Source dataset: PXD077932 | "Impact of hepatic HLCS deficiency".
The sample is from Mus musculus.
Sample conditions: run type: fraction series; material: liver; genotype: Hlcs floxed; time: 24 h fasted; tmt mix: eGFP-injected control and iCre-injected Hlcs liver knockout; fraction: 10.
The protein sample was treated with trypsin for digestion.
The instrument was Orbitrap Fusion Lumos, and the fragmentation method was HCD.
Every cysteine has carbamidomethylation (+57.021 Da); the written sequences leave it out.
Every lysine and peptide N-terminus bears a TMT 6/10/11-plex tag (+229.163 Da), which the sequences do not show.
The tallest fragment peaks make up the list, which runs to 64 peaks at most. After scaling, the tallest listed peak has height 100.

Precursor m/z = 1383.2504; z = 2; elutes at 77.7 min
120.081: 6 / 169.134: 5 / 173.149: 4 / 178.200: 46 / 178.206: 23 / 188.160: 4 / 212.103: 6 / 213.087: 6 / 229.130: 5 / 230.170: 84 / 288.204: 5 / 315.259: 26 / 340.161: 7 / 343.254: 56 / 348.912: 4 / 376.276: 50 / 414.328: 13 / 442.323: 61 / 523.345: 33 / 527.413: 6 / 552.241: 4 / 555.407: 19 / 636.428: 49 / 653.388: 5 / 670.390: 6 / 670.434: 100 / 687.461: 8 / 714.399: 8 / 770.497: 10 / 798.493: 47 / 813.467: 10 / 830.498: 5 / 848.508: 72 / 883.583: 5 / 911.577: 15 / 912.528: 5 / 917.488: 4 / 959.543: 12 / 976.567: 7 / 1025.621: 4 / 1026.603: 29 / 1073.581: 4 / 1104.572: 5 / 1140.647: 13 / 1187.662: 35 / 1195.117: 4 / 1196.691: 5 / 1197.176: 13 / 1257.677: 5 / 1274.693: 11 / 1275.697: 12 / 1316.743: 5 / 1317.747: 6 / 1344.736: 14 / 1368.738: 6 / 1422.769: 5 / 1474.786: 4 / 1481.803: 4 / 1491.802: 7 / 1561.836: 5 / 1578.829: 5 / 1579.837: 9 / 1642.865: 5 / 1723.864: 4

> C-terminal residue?
It is lysine (K).

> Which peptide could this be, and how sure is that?
LVIDQIDNGFFSPNQPDLFK
Estimated probability: 99%

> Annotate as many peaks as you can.
670.43 b4, 230.17 whole tag, 848.51 y5, 442.32 b2, 343.25 b1, 376.28 y1, 636.43 y3, 798.49 b5, 1187.66 y8, 523.35 y2, 1026.60 b7, 315.26 a1, 555.41 b3, 911.58 b6, 1344.74 b10, 1140.65 b8, 414.33 a2, 959.54 y6-NH3, 1275.70 y9 iso1, 1274.69 y9, 770.50 a5, 1579.84 b12 iso1, 340.16 int(PNQ), 1491.80 b11, 976.57 y6, 213.09 int(PD), 120.08 imm(F), 527.41 a3, 1317.75 a10 iso1, 212.10 int(PN), 830.50 y5-H2O, 883.58 a6, 1578.83 b12, 1316.74 a10, 1257.68 y9-NH3, 552.24 int(PNQPD), 1474.79 b11-NH3, 1073.58 y7-NH3

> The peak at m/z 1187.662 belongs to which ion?
The identity of the m/z 1187.662 peak is y8: the last 8 residues (PNQPDLFK), charge 1+.

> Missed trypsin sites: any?
Zero missed sites.